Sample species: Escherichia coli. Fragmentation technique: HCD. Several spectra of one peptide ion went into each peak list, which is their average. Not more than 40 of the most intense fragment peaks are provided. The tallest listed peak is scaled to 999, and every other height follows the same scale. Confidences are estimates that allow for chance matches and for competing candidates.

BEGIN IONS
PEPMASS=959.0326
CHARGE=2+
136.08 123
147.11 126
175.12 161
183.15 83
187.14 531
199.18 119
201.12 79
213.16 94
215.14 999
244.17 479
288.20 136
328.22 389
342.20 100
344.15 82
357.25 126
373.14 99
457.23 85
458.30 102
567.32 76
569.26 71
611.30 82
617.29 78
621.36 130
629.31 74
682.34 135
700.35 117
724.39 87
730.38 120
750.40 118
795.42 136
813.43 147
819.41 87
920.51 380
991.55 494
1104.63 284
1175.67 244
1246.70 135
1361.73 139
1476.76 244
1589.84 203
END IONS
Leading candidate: TLILDDAAIAGLEYTLPK
Posterior probability: 99%
Not ruled out: -
Mods: none | Elemental formula: C88H145N19O28 | Share of listed intensity explained: 80% | Backbone bonds with an ion: 15 of 17 | Organism: Escherichia coli | Order not shown by the fragments: T1-L2, G11-L12
Fragment matches: 136.08 [imm Y]; 147.11 [y1]; 187.14 [a2]; 215.14 [b2]; 244.17 [y2]; 328.22 [b3]; 342.20 [internal ILD]; 344.15 [internal LDD]; 357.25 [y3]; 373.14 [internal DDAA]; 457.23 [internal ILDD]; 458.30 [y4]; 621.36 [y5]; 724.39 [b7-H2O]; 750.40 [y6]; 795.42 [y15++]; 813.43 [b8]; 920.51 [y8]; 991.55 [y9]; 1104.63 [y10]; 1175.67 [y11]; 1246.70 [y12]; 1361.73 [y13]; 1476.76 [y14]; 1589.84 [y15]